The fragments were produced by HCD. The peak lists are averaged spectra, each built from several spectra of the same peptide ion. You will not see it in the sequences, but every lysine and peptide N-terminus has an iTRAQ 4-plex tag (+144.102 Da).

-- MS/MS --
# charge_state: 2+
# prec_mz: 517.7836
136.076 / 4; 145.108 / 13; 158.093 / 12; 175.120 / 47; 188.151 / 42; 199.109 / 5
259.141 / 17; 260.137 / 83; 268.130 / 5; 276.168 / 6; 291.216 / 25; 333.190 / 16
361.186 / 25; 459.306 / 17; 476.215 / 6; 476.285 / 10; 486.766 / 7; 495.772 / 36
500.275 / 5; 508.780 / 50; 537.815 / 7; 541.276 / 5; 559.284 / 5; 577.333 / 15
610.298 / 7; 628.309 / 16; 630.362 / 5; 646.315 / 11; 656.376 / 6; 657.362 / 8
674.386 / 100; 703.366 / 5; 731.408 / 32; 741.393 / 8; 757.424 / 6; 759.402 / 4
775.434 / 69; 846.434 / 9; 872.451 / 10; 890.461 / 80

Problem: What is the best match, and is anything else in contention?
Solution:
1. DTPTSLTR | firm, 99%

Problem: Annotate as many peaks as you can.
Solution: 175.12 y1, 276.17 y2, 476.29 y4, 577.33 y5, 674.39 y6, 775.43 y7, 260.14 b1, 361.19 b2, 559.28 b4, 646.32 b5, 759.40 b6, 158.09 y1-NH3, 259.14 y2-NH3, 656.38 y6-H2O, 657.36 y6-NH3, 757.42 y7-H2O, 541.28 b4-H2O, 628.31 b5-H2O, 741.39 b6-H2O, 333.19 a2, 731.41 a6, 508.78 prec-H2O++, 199.11 internal-TP, 500.28 internal-PTSLT, 145.11 tag ion

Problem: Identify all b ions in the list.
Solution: b1, b2, b4, b5 and b6.

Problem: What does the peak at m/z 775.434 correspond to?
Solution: What appears at m/z 775.434 is y7, namely the last 7 residues (TPTSLTR), charge 1+.

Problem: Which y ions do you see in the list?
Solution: y1, y2, y4, y5, y6 and y7.